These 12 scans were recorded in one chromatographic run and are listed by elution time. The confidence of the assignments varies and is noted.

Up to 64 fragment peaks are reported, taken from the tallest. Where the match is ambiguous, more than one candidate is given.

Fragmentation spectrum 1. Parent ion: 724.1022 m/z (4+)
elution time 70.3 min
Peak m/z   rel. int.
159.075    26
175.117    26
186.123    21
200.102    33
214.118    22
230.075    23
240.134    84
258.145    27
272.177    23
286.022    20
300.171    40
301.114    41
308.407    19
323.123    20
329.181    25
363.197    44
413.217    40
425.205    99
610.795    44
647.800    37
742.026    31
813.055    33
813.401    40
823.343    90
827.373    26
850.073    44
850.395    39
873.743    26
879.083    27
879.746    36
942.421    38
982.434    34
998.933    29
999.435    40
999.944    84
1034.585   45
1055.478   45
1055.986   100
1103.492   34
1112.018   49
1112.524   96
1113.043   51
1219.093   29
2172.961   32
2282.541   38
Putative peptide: ASVAQNVILNETKDDATGNKTDEDSTR isolated at M+1
Assignment confidence: 90%
Next best: n/a
Peak labels: 175.117 -> y1, 363.197 -> y3, 823.343 -> y7, 647.800 -> y12 2+, 998.933 -> y18 2+, 1055.478 -> y19 2+, 1112.018 -> y20 2+, 879.083 -> y24 3+, 159.075 -> b2, 258.145 -> b3, 329.181 -> b4, 240.134 -> b3-H2O, 999.435 -> y18 2+ 13C, 999.944 -> y18 2+ 13C2, 1055.986 -> y19 2+ 13C, 1112.524 -> y20 2+ 13C

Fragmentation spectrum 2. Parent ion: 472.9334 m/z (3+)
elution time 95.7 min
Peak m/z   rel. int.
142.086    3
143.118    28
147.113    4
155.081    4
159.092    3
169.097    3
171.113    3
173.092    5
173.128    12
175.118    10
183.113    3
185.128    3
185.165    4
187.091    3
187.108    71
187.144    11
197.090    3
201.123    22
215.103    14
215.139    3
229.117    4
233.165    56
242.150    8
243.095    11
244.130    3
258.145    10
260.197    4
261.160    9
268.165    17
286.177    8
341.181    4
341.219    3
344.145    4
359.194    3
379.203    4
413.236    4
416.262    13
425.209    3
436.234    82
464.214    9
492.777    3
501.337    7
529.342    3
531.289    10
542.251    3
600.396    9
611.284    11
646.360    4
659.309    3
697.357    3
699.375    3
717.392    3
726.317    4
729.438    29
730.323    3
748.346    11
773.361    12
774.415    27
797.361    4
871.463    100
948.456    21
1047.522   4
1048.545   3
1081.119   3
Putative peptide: FLATLPGK(cm)DQLR
Assignment confidence: 75%
Next best: n/a
Peak labels: 175.118 -> y1, 416.262 -> y3, 531.289 -> y4, 717.392 -> y5, 359.194 -> y5 2+, 774.415 -> y6, 871.463 -> y7, 436.234 -> y7 2+, 492.777 -> y8 2+, 261.160 -> b2, 699.375 -> y5-H2O, 233.165 -> a2, 155.081 -> int. PG, 173.092 -> int. AT, 185.128 -> int. LA, 187.144 -> int. TL-CO, 215.139 -> int. TL, 242.150 -> int. QL, 244.130 -> int. GK(cm), 268.165 -> int. LPG, 286.177 -> int. LAT, 341.181 -> int. PGK(cm), 697.357 -> int. PGK(cm)DQL

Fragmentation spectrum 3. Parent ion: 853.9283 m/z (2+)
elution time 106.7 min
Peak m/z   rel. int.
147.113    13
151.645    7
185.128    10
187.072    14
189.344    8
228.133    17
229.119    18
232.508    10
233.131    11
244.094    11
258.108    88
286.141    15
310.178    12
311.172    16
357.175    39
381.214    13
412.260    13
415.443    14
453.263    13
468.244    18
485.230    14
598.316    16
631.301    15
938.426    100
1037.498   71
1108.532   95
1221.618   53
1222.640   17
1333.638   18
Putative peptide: AGEVQLAVGSYYSAYK isolated at M+1
Assignment confidence: 99%
Next best: n/a
Peak labels: 147.113 -> y1, 310.178 -> y2, 381.214 -> y3, 468.244 -> y4, 631.301 -> y5, 938.426 -> y8, 1037.498 -> y9, 1108.532 -> y10, 1221.618 -> y11, 258.108 -> b3, 357.175 -> b4, 485.230 -> b5, 598.316 -> b6, 185.128 -> int. LA, 187.072 -> int. GE, 228.133 -> int. VQ, 229.119 -> int. EV, 286.141 -> int. GEV

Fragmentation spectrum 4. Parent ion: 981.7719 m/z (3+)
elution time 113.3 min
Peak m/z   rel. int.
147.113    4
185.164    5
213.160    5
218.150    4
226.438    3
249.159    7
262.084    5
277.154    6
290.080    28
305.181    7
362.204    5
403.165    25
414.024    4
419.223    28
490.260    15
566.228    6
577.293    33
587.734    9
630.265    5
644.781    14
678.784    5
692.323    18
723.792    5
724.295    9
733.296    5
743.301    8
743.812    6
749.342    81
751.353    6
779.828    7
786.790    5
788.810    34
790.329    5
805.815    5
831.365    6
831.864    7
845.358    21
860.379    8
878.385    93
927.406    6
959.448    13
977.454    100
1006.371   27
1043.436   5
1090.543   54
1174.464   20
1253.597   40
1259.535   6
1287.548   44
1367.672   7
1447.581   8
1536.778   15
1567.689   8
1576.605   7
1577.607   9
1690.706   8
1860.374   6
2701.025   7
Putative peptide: MADC(cam)QERDPALC(cam)ELYLVEGDSAGGSAK isolated at M+1
Assignment confidence: 99%
Next best: n/a
Peak labels: 147.113 -> y1, 218.150 -> y2, 305.181 -> y3, 362.204 -> y4, 419.223 -> y5, 490.260 -> y6, 577.293 -> y7, 692.323 -> y8, 749.342 -> y9, 878.385 -> y10, 977.454 -> y11, 1090.543 -> y12, 1253.597 -> y13, 1006.371 -> b8, 1174.464 -> b10, 587.734 -> b10 2+, 1287.548 -> b11, 1447.581 -> b12, 724.295 -> b12 2+, 1576.605 -> b13, 788.810 -> b13 2+, 845.358 -> b14 2+, 860.379 -> y10-H2O, 959.448 -> y11-H2O, 185.164 -> int. LV-CO, 213.160 -> int. LV, 249.159 -> int. LY-CO, 262.084 -> int. C(cam)E-CO, 277.154 -> int. LY, 290.080 -> int. C(cam)E, 403.165 -> int. LC(cam)E, 566.228 -> int. C(cam)ELY, 1577.607 -> b13 13C

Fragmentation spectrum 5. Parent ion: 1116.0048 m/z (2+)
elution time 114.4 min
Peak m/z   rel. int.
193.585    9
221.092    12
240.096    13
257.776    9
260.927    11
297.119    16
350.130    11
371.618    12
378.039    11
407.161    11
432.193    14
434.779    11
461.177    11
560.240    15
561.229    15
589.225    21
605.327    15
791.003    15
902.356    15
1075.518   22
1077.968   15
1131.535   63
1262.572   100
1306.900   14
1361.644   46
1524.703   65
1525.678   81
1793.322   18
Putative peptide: EQGYEVYVMGGPGEETLSER isolated at M+1
Assignment confidence: 90%
Next best: n/a
Peak labels: 605.327 -> y5, 1131.535 -> y11, 1262.572 -> y12, 1361.644 -> y13, 1524.703 -> y14, 240.096 -> b2-H2O, 297.119 -> b3-H2O, 589.225 -> b5-H2O, 221.092 -> int. GY

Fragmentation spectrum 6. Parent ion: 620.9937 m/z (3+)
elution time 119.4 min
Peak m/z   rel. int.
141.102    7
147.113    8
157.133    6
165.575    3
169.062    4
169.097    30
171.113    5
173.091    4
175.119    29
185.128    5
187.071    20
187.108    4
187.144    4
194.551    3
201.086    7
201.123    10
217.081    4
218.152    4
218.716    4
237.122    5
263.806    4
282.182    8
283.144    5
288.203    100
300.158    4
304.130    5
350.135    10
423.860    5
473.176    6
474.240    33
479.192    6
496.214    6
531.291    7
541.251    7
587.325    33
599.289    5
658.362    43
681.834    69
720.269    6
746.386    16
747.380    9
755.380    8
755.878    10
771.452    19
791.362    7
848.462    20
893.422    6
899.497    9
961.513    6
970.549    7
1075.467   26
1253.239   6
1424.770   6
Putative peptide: YTISPDNVAQLAIGNQR isolated at M+1
Assignment confidence: 99%
Next best: n/a
Peak labels: 175.119 -> y1, 474.240 -> y4, 587.325 -> y5, 658.362 -> y6, 771.452 -> y7, 899.497 -> y8, 970.549 -> y9, 791.362 -> b7, 237.122 -> a2

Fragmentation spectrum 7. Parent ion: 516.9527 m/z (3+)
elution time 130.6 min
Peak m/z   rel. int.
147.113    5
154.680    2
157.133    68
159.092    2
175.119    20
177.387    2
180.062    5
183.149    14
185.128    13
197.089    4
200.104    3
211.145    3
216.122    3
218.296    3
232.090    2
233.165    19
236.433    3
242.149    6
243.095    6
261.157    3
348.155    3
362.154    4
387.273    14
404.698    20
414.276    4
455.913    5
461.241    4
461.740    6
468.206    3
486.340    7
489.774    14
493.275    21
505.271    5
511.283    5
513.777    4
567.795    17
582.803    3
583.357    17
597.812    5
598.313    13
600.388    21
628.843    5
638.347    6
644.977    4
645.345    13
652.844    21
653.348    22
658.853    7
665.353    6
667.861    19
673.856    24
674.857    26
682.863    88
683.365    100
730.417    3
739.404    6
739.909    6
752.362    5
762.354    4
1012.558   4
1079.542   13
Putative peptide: AIGLSEGGLLNVVLR and a calcium ion in place of two protons (+37.947 Da), position not fixed by the fragments
Assignment confidence: 90%
Next best: n/a
Peak labels: 175.119 -> y1, 387.273 -> y3, 486.340 -> y4, 600.388 -> y5, 597.812 -> y11 2+, 682.863 -> y13 2+, 739.404 -> y14 2+, 493.275 -> y14 3+, 185.128 -> b2, 242.149 -> b3, 583.357 -> y5-NH3, 645.345 -> y12-H2O 2+, 673.856 -> y13-H2O 2+, 157.133 -> a2, 683.365 -> y13 2+ 13C, 739.909 -> y14 2+ 13C

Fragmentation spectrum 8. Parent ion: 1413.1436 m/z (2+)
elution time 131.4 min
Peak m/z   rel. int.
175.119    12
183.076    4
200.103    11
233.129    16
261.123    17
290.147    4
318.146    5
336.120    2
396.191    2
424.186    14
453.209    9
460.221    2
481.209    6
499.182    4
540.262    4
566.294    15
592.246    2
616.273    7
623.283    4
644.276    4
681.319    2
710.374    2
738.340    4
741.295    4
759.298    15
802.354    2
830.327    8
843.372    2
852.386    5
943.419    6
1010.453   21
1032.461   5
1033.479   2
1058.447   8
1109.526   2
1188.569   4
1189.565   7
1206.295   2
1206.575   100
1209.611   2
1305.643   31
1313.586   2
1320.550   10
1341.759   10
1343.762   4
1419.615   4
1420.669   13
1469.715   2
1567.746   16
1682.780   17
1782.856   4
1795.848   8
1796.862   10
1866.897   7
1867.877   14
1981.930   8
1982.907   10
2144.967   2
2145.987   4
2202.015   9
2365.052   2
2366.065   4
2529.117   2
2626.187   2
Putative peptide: AQPYYGYDALDFDVPVGTNGDIYDR isolated at M+1
Assignment confidence: 99%
Next best: n/a
Peak labels: 175.119 -> y1, 290.147 -> y2, 453.209 -> y3, 566.294 -> y4, 681.319 -> y5, 738.340 -> y6, 852.386 -> y7, 1010.453 -> y9, 1109.526 -> y10, 1206.575 -> y11, 1305.643 -> y12, 1420.669 -> y13, 1567.746 -> y14, 1682.780 -> y15, 1795.848 -> y16, 1866.897 -> y17, 1981.930 -> y18, 2144.967 -> y19, 2202.015 -> y20, 2365.052 -> y21, 200.103 -> b2, 460.221 -> b4, 623.283 -> b5, 843.372 -> b7, 1188.569 -> y11-H2O, 1189.565 -> y11-NH3, 183.076 -> b2-NH3, 233.129 -> int. PY-CO, 261.123 -> int. PY, 336.120 -> int. GYD, 424.186 -> int. PYY, 481.209 -> int. PYYG, 499.182 -> int. YGYD, 644.276 -> int. PYYGY, 759.298 -> int. PYYGYD, 1796.862 -> y16 13C, 2145.987 -> y19 13C, 2366.065 -> y21 13C

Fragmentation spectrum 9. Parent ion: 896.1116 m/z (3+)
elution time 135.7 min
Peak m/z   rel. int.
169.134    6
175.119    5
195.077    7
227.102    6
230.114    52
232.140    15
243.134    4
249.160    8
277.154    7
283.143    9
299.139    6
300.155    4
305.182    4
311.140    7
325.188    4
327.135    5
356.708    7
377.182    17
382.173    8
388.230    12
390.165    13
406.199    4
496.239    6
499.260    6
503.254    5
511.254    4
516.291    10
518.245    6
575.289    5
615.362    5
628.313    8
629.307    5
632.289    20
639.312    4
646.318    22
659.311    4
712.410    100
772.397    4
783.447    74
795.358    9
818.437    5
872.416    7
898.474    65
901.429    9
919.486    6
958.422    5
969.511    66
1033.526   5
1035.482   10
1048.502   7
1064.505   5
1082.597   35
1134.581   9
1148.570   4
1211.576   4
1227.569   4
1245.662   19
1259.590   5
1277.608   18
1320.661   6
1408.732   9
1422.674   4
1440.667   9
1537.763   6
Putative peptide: TQFPTAPEYLEYYLADAPVQGVGR isolated at M+1
Assignment confidence: 99%
Next best: n/a
Peak labels: 175.119 -> y1, 232.140 -> y2, 388.230 -> y4, 516.291 -> y5, 615.362 -> y6, 712.410 -> y7, 356.708 -> y7 2+, 783.447 -> y8, 898.474 -> y9, 969.511 -> y10, 1082.597 -> y11, 1245.662 -> y12, 1408.732 -> y13, 1537.763 -> y14, 230.114 -> b2, 377.182 -> b3, 575.289 -> b5, 646.318 -> b6, 872.416 -> b8, 1035.482 -> b9, 1148.570 -> b10, 1277.608 -> b11, 1440.667 -> b12, 499.260 -> y5-NH3, 628.313 -> b6-H2O, 1259.590 -> b11-H2O, 227.102 -> int. PE, 243.134 -> int. LE, 249.160 -> int. YL-CO, 277.154 -> int. YL, 299.139 -> int. YY-CO, 300.155 -> int. LAD, 325.188 -> int. PVQ, 327.135 -> int. YY, 390.165 -> int. PEY, 406.199 -> int. EYL, 496.239 -> int. PTAPE, 503.254 -> int. PEYL, 511.254 -> int. YYLA, 632.289 -> int. PEYLE, 795.358 -> int. PEYLEY

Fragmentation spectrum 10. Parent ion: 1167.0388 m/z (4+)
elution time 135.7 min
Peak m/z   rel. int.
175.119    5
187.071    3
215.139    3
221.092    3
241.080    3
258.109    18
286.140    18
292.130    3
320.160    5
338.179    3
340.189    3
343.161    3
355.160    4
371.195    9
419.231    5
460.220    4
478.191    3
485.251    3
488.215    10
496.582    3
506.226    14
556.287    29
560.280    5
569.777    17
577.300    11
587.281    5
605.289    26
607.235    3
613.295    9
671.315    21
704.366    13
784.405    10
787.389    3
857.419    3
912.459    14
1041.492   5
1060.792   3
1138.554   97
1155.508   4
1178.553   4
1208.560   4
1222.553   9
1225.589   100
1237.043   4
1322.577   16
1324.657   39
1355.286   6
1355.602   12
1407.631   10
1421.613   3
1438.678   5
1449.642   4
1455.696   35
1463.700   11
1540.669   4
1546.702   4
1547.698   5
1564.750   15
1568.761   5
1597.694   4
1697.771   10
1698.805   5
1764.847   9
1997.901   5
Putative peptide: ADVYGVVAN(deam)DYDANDINRDDLYEGYQEIM(ox)VSPEQIDAFYR isolated at M+2
Assignment confidence: 20%
Next best: ADVYGVVANDYDAN(deam)DINRDDLYEGYQEIM(ox)VSPEQIDAFYR isolated at M+2 (prob. 20%); ADVYGVVANDYDANDINRDDLYEGYQEIM(ox)VSPEQIDAFYR isolated at M+3 (prob. 20%); ADVYGVVANDYDANDIN(deam)RDDLYEGYQEIM(ox)VSPEQIDAFYR isolated at M+2 (prob. 20%)
Peak labels, assuming the first: 175.119 -> y1, 338.179 -> y2, 485.251 -> y3, 556.287 -> y4, 671.315 -> y5, 784.405 -> y6, 912.459 -> y7, 1041.492 -> y8, 1138.554 -> y9, 569.777 -> y9 2+, 1225.589 -> y10, 613.295 -> y10 2+, 1324.657 -> y11, 857.419 -> y14 2+, 187.071 -> b2, 286.140 -> b3, 506.226 -> b5, 605.289 -> b6, 704.366 -> b7, 1155.508 -> b21 2+, 1237.043 -> b22 2+, 1208.560 -> y10-NH3, 488.215 -> b5-H2O, 587.281 -> b6-H2O, 577.300 -> a6, 221.092 -> int. YG, 258.109 -> int. QE, 292.130 -> int. YQ, 320.160 -> int. VYG, 343.161 -> int. NDI, 355.160 -> int. PEQ, 371.195 -> int. QEI, 419.231 -> int. VYGV, 478.191 -> int. EGYQ

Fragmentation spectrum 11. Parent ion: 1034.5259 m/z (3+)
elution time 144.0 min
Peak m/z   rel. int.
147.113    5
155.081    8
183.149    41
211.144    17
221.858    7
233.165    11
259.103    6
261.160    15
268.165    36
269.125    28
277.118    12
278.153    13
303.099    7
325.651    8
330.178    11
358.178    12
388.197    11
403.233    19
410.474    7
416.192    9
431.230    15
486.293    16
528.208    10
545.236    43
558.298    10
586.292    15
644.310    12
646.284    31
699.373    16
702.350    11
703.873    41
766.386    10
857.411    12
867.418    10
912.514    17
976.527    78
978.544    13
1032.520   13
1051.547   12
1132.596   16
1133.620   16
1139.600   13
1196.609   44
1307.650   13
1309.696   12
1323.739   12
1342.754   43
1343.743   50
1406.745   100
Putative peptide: LFSLSGNVMTPGNFEVPLGYPLM(ox)DLIMK isolated at M+2
Assignment confidence: 85%
Next best: n/a
Peak labels: 147.113 -> y1, 278.153 -> y2, 766.386 -> y6, 976.527 -> y8, 1139.600 -> y9, 1196.609 -> y10, 1309.696 -> y11, 1406.745 -> y12, 703.873 -> y12 2+, 261.160 -> b2, 431.230 -> y7-H2O 2+, 1342.754 -> y12-CH4SO, 330.178 -> b3-H2O, 702.350 -> b7-NH3, 1032.520 -> b10-H2O, 233.165 -> a2, 259.103 -> int. SGN, 268.165 -> int. PLG, 269.125 -> int. PGN, 358.178 -> int. PLM(ox), 416.192 -> int. PGNF, 545.236 -> int. PGNFE, 586.292 -> int. PLM(ox)DL, 644.310 -> int. PGNFEV, 699.373 -> int. PLM(ox)DLI

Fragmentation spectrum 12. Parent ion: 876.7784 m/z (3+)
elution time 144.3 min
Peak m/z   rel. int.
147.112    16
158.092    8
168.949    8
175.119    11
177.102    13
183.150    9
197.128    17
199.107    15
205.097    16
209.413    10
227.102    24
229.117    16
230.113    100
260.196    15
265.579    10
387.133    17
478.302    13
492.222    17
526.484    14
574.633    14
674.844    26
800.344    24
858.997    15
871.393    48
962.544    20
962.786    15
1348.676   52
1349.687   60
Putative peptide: GFTFDAGPTVITAPEC(cam)LEELFALK isolated at M+2
Assignment confidence: 90%
Next best: n/a
Peak labels: 147.112 -> y1, 260.196 -> y2, 478.302 -> y4, 962.544 -> y8, 1348.676 -> y11, 674.844 -> y11 2+, 205.097 -> b2, 177.102 -> a2, 387.133 -> int. PEC(cam), 1349.687 -> y11 13C

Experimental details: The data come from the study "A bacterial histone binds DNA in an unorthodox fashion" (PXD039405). Experimental condition: organism: Bdellovibrio bacteriovorus; material: cells; extract: whole cell extract; method: Q Exactive, HCD, 120 min gradient. Digest: trypsin. Fragmentation method: HCD.